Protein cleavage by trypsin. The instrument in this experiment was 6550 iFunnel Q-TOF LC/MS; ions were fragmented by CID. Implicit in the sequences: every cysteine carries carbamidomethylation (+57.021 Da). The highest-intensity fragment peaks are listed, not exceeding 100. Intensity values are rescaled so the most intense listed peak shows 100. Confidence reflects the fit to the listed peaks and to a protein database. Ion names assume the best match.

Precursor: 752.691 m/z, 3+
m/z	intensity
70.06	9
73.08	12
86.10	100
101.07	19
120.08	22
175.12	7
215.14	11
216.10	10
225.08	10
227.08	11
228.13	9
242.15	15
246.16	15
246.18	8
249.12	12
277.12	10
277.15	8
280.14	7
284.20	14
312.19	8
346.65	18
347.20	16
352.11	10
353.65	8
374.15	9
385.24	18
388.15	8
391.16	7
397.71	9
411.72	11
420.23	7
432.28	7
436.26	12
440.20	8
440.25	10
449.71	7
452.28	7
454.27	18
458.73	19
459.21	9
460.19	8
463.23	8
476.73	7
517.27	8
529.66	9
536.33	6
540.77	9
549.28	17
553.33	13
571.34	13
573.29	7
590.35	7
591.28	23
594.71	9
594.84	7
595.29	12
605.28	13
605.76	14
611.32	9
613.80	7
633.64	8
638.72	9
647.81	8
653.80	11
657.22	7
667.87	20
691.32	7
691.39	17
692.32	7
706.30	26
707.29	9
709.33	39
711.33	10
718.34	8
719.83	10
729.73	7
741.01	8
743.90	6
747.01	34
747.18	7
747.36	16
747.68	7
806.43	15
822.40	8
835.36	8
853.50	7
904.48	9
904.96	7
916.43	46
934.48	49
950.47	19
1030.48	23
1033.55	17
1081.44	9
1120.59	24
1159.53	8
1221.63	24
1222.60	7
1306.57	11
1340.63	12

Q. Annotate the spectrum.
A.
70.06,P immonium
86.10,L/I immonium
101.07,Q immonium
120.08,F immonium
175.12,y(1)+
228.13,internal-NL
242.15,internal-LQ
246.16,y(2)+
280.14,b(3)+
346.65,b(7)-NH3++
347.20,y(3)+
353.65,y(6)++
391.16,internal-FEN
411.72,b(8)++
449.71,y(8)-H2O++
458.73,y(8)++
549.28,b(10)++
591.28,y(5)+
595.29,b(6)+
605.28,b(11)-NH3++
613.80,b(11)++
653.80,y(11)++
691.32,b(7)-H2O+
706.30,y(6)+
709.33,b(7)+
747.01,prec-NH3+++
822.40,b(8)+
916.43,y(8)+
950.47,b(9)+
1030.48,y(9)+
1159.53,y(10)+
1306.57,y(11)+
1340.63,b(12)+

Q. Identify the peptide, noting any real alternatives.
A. AHAESVNLQFENPLDEDTAR [firm]
Likely interfering peptide: GLITSVQDTASSVVK, 2+, precursor 752.91. Ions: b(4)+ 385.24, y(6)+ 590.35, y(8)+ 806.43, y(10)+ 1033.55, y(11)+ 1120.59, y(12)+ 1221.63